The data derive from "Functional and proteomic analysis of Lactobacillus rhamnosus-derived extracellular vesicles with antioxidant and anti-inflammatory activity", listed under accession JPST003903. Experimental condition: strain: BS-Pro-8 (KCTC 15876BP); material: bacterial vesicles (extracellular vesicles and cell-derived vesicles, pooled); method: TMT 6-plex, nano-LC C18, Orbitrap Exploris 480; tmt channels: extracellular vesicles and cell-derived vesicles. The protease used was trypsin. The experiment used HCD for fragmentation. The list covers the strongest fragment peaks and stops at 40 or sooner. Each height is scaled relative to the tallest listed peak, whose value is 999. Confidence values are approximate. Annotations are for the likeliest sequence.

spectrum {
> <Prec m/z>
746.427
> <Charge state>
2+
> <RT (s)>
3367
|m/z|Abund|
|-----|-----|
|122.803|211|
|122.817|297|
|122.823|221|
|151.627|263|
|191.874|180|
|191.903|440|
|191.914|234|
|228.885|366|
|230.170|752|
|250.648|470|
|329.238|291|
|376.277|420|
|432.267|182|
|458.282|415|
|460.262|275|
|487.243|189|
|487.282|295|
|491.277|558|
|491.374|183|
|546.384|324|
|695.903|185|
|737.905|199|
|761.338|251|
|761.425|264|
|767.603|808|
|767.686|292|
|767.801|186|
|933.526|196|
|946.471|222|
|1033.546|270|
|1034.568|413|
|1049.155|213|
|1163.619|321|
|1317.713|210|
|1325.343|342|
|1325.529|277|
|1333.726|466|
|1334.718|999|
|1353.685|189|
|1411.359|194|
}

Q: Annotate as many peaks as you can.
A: 376.28 -> y1 | 546.38 -> y3 | 933.53 -> y7 | 1034.57 -> y8 | 1163.62 -> y9 | 329.24 -> b1 | 458.28 -> b2 | 946.47 -> b7 | 737.91 -> precursor-NH3^2 | 230.17 -> cleaved tag

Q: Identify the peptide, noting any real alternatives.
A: [TMT6plex]-VETNGSEGIK[TMT6plex], 0.99

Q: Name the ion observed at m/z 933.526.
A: The peak at m/z 933.526 is the ion y7, which here means the last 7 residues (NGSEGIK), charge 1+.

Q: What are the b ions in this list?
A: b1, b2 and b7.

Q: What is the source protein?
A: PTS fructose transporter subunit IIC (BWR10_06485, A0A179X3F8), residues 223 to 232 (other genes whose proteins hold it: 3).

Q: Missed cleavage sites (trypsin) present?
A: It has none.